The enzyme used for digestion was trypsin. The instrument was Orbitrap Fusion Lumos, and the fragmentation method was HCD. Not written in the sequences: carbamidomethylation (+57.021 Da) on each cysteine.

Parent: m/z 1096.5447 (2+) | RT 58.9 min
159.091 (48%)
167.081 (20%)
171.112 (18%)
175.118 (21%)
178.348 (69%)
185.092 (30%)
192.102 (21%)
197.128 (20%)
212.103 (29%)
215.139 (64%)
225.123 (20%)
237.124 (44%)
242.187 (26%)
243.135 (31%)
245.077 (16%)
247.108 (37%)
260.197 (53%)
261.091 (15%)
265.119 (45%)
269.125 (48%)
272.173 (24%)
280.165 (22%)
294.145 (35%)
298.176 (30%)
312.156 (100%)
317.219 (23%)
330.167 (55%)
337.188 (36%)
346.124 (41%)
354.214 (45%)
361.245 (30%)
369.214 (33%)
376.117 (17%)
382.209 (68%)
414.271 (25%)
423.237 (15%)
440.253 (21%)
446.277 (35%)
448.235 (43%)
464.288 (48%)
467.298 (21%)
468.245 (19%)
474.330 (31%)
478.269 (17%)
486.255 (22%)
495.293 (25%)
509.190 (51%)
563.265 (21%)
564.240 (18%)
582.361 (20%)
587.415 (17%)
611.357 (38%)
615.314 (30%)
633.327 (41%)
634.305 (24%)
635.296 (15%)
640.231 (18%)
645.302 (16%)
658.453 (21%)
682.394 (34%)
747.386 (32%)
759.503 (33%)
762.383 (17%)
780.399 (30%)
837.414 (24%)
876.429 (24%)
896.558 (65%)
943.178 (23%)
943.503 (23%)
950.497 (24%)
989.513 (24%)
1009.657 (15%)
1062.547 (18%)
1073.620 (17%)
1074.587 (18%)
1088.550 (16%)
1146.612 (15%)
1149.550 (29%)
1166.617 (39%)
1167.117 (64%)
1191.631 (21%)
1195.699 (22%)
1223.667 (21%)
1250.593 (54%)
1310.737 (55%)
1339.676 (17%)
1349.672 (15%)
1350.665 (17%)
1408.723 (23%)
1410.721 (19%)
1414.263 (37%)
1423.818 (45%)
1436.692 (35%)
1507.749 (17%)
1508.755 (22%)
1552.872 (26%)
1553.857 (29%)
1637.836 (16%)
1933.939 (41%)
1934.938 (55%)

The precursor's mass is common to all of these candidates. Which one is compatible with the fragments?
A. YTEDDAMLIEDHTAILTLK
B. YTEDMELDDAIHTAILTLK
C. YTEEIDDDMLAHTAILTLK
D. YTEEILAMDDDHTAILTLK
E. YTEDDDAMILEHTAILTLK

B
In terms of matched b and y ions, the counts are 9 for A, 14 for B, 8 for C, 8 for D and 9 for E.

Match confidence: very strong, 99%
Fragment ions: a2+ at 237.124; y2-H2O+ at 242.187; b2-H2O+ at 247.108; y2+ at 260.197; b2+ at 265.119; y3+ at 361.245; y4+ at 474.330; b4+ at 509.190; y5+ at 587.415; b5+ at 640.231; y6+ at 658.453; y7+ at 759.503; y8+ at 896.558; y11+ at 1195.699; y12+ at 1310.737; y13+ at 1423.818; y14+ at 1552.872